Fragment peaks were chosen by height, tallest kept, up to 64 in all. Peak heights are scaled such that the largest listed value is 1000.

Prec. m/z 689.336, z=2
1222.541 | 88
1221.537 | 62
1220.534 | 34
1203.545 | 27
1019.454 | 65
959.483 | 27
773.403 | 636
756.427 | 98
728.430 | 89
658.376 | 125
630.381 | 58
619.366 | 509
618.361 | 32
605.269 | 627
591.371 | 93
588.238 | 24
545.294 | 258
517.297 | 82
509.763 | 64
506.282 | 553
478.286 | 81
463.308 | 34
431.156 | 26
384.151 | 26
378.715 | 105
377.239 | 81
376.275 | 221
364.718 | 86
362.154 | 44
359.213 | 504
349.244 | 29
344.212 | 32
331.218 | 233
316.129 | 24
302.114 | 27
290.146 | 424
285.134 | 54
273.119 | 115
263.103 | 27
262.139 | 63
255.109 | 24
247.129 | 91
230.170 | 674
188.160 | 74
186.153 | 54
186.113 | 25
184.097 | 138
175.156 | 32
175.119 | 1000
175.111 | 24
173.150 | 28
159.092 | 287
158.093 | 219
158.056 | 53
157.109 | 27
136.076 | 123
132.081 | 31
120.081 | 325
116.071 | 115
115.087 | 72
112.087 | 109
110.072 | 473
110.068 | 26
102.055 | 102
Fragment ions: 175.119 -> y1 +R, 290.146 -> y2 +D, 605.269 -> y4 +WE, 1019.454 -> y7 +WLD, 359.213 -> b1 +[+229.1629]-E, 545.294 -> b2 +W, 658.376 -> b3 +L, 773.403 -> b4 +D, 959.483 -> b5 +W, 1203.545 -> b7 +ED, 157.109 -> y1-H2O, 158.093 -> y1-NH3, 273.119 -> y2-NH3, 588.238 -> y4-NH3, 331.218 -> a1, 517.297 -> a2, 630.381 -> a3, 302.114 -> int(DW), 316.129 -> int(WE), 431.156 -> int(DWE), 102.055 -> E immonium, 112.087 -> R-NH3 immonium, 159.092 -> W immonium, 230.170 -> cleaved tag
Possible peptides:
  [+229.1629]-EWLDWEDR	0.99
Mods: a TMT 6/10/11-plex tag on the N-terminus
Elemental formula: C60[13C]4H89N14[15N]O19
Theoretical neutral mass: 1376.6564 Da
Bonds covered: 7 of 7
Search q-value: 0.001
Precursor neutral mass: 1376.657 Da
Stretches of unproven order: none

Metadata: The sample derives from Mus musculus. The sample: strain: C57BL/6 background; material: tibialis anterior muscle; health: mixed: healthy and Duchenne muscular dystrophy models; multiplexed genotypes: wild type, mdx, mdx52 (3 mice each); fraction: IEF fraction 11. Protein digestion was performed with trypsin. Precursors were fragmented using HCD; instrument: Q Exactive.